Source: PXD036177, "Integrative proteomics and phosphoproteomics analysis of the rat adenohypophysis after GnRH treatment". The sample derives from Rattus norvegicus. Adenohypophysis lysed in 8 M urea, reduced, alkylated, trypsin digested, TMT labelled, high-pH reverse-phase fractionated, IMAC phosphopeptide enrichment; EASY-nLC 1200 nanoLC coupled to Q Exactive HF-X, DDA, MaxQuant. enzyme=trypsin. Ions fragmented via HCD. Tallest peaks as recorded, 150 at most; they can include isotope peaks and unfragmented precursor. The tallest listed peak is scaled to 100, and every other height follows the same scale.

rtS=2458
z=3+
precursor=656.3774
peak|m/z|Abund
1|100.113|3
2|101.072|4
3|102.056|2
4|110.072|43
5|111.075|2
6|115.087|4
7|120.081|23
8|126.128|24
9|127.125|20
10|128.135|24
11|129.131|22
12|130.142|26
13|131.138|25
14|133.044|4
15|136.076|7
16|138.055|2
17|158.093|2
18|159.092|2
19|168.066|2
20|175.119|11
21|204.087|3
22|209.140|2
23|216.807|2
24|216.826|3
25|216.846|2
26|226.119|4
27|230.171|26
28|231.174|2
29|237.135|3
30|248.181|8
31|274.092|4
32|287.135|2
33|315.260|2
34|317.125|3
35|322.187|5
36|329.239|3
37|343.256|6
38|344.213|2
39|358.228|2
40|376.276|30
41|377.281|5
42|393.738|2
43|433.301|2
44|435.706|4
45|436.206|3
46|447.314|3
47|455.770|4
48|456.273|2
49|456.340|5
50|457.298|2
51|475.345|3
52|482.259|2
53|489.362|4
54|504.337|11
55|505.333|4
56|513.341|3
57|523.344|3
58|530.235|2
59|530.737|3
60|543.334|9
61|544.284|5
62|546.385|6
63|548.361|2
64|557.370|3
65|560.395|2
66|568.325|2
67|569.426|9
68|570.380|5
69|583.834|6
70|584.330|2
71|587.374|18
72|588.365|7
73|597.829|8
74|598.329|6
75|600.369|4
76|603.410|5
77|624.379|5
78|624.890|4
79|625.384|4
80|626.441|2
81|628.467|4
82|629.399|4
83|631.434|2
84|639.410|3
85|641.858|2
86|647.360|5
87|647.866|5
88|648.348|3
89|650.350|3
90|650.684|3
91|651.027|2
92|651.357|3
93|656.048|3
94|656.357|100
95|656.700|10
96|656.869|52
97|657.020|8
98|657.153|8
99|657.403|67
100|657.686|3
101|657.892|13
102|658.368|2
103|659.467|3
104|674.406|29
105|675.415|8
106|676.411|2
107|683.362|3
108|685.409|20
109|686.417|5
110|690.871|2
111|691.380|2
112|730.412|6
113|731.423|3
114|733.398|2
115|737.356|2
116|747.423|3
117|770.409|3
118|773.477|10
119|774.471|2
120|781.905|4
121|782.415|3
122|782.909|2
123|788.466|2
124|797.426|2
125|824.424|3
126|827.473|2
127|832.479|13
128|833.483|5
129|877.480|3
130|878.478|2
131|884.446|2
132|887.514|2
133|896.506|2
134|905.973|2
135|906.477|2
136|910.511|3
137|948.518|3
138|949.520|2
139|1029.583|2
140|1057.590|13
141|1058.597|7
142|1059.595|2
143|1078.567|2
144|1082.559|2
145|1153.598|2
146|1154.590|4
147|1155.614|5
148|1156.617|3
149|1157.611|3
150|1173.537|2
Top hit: [+229.1629]-NILDFPQHVSPNK[+229.1629] (near certain, 99%)
PTMs: a TMT 6/10/11-plex tag on the N-terminus and a TMT 6/10/11-plex tag on K13; Chemical formula: C84[13C]8H145N21[15N]2O24; Theoretical neutral mass: 1966.1042 Da; Bonds covered: 10 of 12; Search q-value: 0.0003; Protein's organism: Rattus norvegicus; Neutral mass: 1966.110 Da
Annotation: y1 at 376.276 | y3 at 587.374 | y4 at 674.406 | y5 at 773.477 | y6²⁺ at 455.770 | y8²⁺ at 568.325 | y9²⁺ at 641.858 | b1 at 344.213 | b2 at 457.298 | b3 at 570.380 | b4 at 685.409 | b5 at 832.479 | b7 at 1057.590 | b8²⁺ at 597.829 | b9²⁺ at 647.360 | int. HV-CO at 209.140 | int. PQ at 226.119 | int. HV at 237.135 | imm(Q) at 101.072 | imm(H) at 110.072 | imm(F) at 120.081 | tag ion at 230.171 | reporter at 126.128 | reporter at 127.125 | reporter at 128.135 | reporter at 129.131 | reporter at 130.142 | reporter at 131.138 | imm(H) 13C at 111.075 | tag ion 13C at 231.174 | y1 13C at 377.281 | y6²⁺ 13C at 456.273 | b8²⁺ 13C at 598.329 | b9²⁺ 13C at 647.866 | b4 13C at 686.417 | b5 13C at 833.483 | b7 13C at 1058.597 | b7 13C2 at 1059.595